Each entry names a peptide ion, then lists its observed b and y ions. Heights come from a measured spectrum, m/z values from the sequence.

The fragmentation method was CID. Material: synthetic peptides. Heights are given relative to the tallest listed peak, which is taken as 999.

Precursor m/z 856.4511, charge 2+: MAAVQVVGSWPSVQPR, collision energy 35
272.172 50 y2
274.122 10 b3
373.190 10 b4
400.230 280 y3
478.751 50 y8^2
499.299 30 y4
501.249 20 b5
586.331 30 y5
600.317 110 b6
606.330 10 y11^2
670.359 20 y12^2
683.383 999 y6
699.386 140 b7
719.894 20 y13^2
756.407 190 b8
790.931 10 y15^2
843.439 100 b9
869.463 190 y7
956.495 120 y8
1013.516 370 y9
1029.519 460 b10
1112.585 200 y10
1126.571 10 b11
1211.653 80 y11
1213.603 20 b12
1312.672 340 b13
1339.712 50 y12
1440.730 200 b14

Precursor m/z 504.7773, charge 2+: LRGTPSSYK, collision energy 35
147.113 100 y1
214.634 20 b4^2
242.624 30 y4^2
263.161 20 b5^2
270.192 100 b2
306.677 20 b6^2
310.176 300 y2
327.214 30 b3
341.674 110 y6^2
350.193 50 b7^2
370.185 30 y7^2
397.208 180 y3
428.262 260 b4
431.725 130 b8^2
448.235 120 y8^2
484.240 320 y4
525.314 60 b5
581.293 240 y5
612.346 270 b6
682.341 180 y6
699.378 699 b7
739.362 230 y7
862.442 999 b8

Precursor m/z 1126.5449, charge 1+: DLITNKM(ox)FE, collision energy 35
342.202 40 b3
442.164 70 y3
443.250 60 b4
557.293 140 b5
570.259 310 y4
684.302 280 y5
685.388 290 b6
785.350 799 y6
832.423 949 b7
898.434 450 y7
979.492 999 b8
1011.518 699 y8

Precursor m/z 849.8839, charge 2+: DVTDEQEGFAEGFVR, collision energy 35
274.187 90 y2
316.150 40 b3
413.216 30 y7^2
421.256 80 y3
431.177 40 b4
441.727 20 y8^2
478.277 689 y4
506.248 50 y9^2
560.220 160 b5
570.278 20 y10^2
607.320 529 y5
634.799 20 y11^2
678.357 999 y6
688.278 240 b6
692.312 50 y12^2
742.836 669 y13^2
792.370 60 y14^2
817.321 599 b7
825.425 280 y7
874.342 120 b8
882.447 979 y8
1011.489 519 y9
1021.411 549 b9
1092.448 300 b10
1139.548 410 y10
1221.491 490 b11
1268.591 140 y11
1278.512 100 b12
1383.618 210 y12
1425.580 190 b13
1484.665 50 y13
1524.649 220 b14